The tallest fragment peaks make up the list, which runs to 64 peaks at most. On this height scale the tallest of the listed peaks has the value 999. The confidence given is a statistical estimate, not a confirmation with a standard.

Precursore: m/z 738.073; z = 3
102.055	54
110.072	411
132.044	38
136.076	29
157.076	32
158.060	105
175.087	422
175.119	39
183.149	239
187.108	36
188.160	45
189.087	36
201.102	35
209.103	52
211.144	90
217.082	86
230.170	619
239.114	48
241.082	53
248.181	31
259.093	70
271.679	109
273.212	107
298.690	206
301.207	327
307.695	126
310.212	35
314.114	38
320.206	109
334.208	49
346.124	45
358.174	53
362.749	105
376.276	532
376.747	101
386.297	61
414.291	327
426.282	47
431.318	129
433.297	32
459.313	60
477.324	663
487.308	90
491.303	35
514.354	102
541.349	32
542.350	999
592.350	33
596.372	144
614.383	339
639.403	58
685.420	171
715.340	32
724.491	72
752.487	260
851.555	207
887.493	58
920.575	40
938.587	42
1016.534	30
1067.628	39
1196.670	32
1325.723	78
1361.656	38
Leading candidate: (tmt)-ALQPIVSEEEW(ox)AHTK(tmt) (prob. 90%)
PTMs: a TMT 6/10/11-plex tag on the N-terminus, oxidation on W11 and a TMT 6/10/11-plex tag on K15
Theoretical neutral mass: 2211.1941 Da
Bonds covered: 14 of 14
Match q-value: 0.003
Fragment assignments: 376.28 y1, 477.32 y2, 614.38 y3, 307.70 y3++, 685.42 y4, 887.49 y5, 1016.53 y6, 1361.66 y9, 301.21 b1, 414.29 b2, 542.35 b3, 639.40 b4, 752.49 b5, 851.56 b6, 938.59 b7, 1067.63 b8, 1196.67 b9, 1325.72 b10, 459.31 y2-H2O, 596.37 y3-H2O, 298.69 y3-H2O++, 334.21 y4-H2O++, 920.58 b7-H2O, 273.21 a1, 386.30 a2, 514.35 a3, 724.49 a5, 183.15 internal-PI-CO, 187.11 internal-VS, 189.09 internal-SE-CO, 209.10 internal-AH, 211.14 internal-PI, 217.08 internal-SE, 239.11 internal-HT, 241.08 internal-EE-H2O, 259.09 internal-EE, 310.21 internal-PIV, 346.12 internal-SEE, 102.06 immonium E, 110.07 immonium H, 230.17 cleaved tag

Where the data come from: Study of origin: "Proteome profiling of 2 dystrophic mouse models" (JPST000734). The material is from Mus musculus. The digesting enzyme was trypsin. Acquisition: HCD on Q Exactive.